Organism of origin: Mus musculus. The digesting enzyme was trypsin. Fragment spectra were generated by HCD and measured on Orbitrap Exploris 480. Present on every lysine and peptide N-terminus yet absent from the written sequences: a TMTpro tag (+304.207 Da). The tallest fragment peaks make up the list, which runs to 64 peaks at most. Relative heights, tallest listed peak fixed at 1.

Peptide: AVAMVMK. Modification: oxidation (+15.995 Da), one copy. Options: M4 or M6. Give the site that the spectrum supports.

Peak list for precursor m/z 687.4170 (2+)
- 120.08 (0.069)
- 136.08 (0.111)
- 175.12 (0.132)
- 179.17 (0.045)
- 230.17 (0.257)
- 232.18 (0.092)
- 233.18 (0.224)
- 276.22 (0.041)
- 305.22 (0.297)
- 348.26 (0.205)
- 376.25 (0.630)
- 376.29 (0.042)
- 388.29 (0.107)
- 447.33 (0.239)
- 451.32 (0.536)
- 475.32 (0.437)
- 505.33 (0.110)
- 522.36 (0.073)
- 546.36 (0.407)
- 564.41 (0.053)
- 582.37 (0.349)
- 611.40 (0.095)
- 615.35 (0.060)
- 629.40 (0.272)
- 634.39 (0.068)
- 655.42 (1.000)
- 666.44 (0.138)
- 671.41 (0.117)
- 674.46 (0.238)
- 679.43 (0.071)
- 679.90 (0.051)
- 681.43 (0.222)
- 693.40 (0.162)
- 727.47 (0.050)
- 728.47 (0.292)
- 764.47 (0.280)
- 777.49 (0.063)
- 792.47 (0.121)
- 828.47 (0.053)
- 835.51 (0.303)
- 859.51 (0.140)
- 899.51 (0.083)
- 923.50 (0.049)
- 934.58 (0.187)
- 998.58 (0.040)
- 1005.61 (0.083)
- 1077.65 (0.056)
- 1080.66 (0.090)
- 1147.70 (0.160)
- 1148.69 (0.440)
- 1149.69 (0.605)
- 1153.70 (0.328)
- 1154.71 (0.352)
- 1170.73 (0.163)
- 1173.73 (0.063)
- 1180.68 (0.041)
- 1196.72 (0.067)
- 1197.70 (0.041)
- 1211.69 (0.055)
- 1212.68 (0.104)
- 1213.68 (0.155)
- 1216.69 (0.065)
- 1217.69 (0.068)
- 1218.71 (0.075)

The modification must be on M4, not on M6, to fit y2+ at 582.37, y3+ at 681.43 and b4+ at 693.40. Answer: M4 (AVAM(+15.99)VMK).

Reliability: confident
Assignments: [(451.32, "y1+"), (582.37, "y2+"), (681.43, "y3+"), (828.47, "y4+"), (899.51, "y5+"), (998.58, "y6+"), (376.25, "b1+"), (475.32, "b2+"), (546.36, "b3+"), (693.40, "b4+"), (792.47, "b5+"), (923.50, "b6+"), (835.51, "y5-CH4SO+"), (934.58, "y6-CH4SO+"), (629.40, "b4-CH4SO+"), (728.47, "b5-CH4SO+"), (859.51, "b6-CH4SO+"), (348.26, "a1+"), (447.33, "a2+"), (764.47, "a5+"), (655.42, "prec-CH4SO++"), (305.22, "cleaved tag")]